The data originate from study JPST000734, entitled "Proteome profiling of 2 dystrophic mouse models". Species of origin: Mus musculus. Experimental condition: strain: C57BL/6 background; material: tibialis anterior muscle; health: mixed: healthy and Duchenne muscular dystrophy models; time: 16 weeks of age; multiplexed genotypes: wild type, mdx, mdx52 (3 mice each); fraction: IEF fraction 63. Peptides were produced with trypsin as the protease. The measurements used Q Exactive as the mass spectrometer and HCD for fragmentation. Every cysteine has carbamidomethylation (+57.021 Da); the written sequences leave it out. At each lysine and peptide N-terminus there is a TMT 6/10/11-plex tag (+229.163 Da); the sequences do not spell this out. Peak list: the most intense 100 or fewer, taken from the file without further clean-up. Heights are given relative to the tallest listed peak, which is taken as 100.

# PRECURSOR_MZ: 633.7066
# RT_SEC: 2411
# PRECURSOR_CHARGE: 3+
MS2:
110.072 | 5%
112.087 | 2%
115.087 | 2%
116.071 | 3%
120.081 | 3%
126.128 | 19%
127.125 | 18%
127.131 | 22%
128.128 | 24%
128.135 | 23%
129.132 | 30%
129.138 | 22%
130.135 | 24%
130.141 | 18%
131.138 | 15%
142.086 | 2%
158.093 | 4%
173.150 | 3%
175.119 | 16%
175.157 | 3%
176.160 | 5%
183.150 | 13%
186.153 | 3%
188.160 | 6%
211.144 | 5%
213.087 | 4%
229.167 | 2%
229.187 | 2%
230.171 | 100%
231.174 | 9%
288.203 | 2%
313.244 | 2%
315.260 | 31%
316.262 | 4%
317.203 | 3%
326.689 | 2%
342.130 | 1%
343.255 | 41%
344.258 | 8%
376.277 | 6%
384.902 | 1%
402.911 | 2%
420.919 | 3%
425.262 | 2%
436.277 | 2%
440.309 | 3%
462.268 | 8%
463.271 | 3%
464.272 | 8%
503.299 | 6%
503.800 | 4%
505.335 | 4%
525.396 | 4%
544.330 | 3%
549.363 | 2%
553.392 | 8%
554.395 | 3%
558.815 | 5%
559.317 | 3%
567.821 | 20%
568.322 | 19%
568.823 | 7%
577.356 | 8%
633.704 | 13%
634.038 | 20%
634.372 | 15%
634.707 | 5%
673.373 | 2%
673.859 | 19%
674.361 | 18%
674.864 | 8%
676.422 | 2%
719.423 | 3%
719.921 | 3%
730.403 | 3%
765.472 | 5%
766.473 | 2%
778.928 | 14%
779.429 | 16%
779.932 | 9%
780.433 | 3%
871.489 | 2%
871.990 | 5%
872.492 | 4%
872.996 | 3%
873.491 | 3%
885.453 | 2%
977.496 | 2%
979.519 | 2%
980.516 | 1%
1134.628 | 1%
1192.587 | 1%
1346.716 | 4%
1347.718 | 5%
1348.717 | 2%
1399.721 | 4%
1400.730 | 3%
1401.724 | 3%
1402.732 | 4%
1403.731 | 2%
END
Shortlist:
1. LPLPDEGKEVSTR: very strong
Mods: only the fixed ones
Molecular formula: C78[13C]8H145N19[15N]2O26
Mass error: +5.3 ppm
Intensity explained: 85%
Organism: Mus musculus
Observed mass: 1898.098 Da
Matched peaks: 175.119 (y1); 462.268 (y4); 503.299 (y7^2); 1134.628 (y8); 567.821 (y8^2); 1346.716 (y10); 673.859 (y10^2); 730.403 (y11^2); 778.928 (y12^2); 343.255 (b1); 440.309 (b2); 553.392 (b3); 765.472 (b5); 719.423 (b9^2); 158.093 (y1-NH3); 558.815 (y8-H2O^2); 315.260 (a1); 525.396 (a3); 633.704 (precursor^3); 183.150 (internal PL-CO); 211.144 (internal PL); 213.087 (internal PD); 342.130 (internal PDE); 544.330 (internal EGK); 673.373 (internal EGKE); 885.453 (internal PDEGKE); 112.087 (R-NH3 immonium); 230.171 (tag ion); 126.128 (tag reporter); 127.125 (tag reporter); 127.131 (tag reporter); 128.128 (tag reporter); 128.135 (tag reporter); 129.132 (tag reporter); 129.138 (tag reporter); 130.135 (tag reporter); 130.141 (tag reporter); 131.138 (tag reporter); 231.174 (tag ion isotope); 316.262 (a1 isotope); 344.258 (b1 isotope); 463.271 (y4 isotope); 503.800 (y7^2 isotope); 554.395 (b3 isotope); 559.317 (y8-H2O^2 isotope); 568.322 (y8^2 isotope); 568.823 (y8^2 2nd isotope); 634.038 (precursor^3 isotope); 634.372 (precursor^3 2nd isotope); 634.707 (precursor^3 3rd isotope); 674.361 (y10^2 isotope); 674.864 (y10^2 2nd isotope); 719.921 (b9^2 isotope); 766.473 (b5 isotope); 779.429 (y12^2 isotope); 779.932 (y12^2 2nd isotope); 780.433 (y12^2 3rd isotope); 1347.718 (y10 isotope); 1348.717 (y10 2nd isotope)